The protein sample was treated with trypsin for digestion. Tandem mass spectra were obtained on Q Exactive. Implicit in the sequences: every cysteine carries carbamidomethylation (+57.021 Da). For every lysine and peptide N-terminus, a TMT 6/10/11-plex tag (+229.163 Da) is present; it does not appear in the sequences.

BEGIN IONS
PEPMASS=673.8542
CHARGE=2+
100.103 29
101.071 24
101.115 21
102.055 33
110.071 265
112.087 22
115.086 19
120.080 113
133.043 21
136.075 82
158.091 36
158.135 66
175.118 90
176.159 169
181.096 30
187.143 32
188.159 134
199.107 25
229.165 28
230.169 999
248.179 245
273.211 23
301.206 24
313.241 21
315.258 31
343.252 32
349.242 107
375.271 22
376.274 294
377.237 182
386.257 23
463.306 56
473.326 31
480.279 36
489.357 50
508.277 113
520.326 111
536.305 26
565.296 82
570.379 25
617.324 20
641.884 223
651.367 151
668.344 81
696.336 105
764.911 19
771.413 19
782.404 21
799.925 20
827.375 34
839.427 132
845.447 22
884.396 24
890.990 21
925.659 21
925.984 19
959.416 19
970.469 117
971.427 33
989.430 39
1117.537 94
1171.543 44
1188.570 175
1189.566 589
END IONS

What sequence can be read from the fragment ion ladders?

Converting the precursor at m/z 673.8542 (2+) to neutral mass gives 1345.694 Da.

For the y series, read from the C-terminus and start from water plus a proton (19.018):
y1 376.274: +357.256 = K(+229.16)
y2 463.306: +87.032 = S
y3 520.326: +57.020 = G
y4 651.367: +131.041 = M
y5 782.404: +131.037 = M
y6 839.427: +57.023 = G
y7 970.469: +131.042 = M
From the last y ion up to MH+: 376.23 = F with the terminal +229.16

b series, N-terminal end first, starting from the mass of a proton (1.007):
b1 377.237: +376.230 = F with the terminal +229.16
b2 508.277: +131.040 = M
b3 565.296: +57.019 = G
b4 696.336: +131.040 = M
b5 827.375: +131.039 = M
b6 884.396: +57.021 = G
b7 971.427: +87.031 = S
Mass difference, last b ion to MH+ minus H2O: 357.26 = K(+229.16)

The match is FMGMMGSK (calculated mass 1345.696 Da).

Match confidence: firm, 99%
Ion assignments:
mz,ion
120.080,Imm-F
230.169,cleaved tag
349.242,a(1)
376.274,y(1)
377.237,b(1)
463.306,y(2)
480.279,a(2)
508.277,b(2)
520.326,y(3)
565.296,b(3)
651.367,y(4)
668.344,a(4)
696.336,b(4)
782.404,y(5)
827.375,b(5)
839.427,y(6)
884.396,b(6)
970.469,y(7)
971.427,b(7)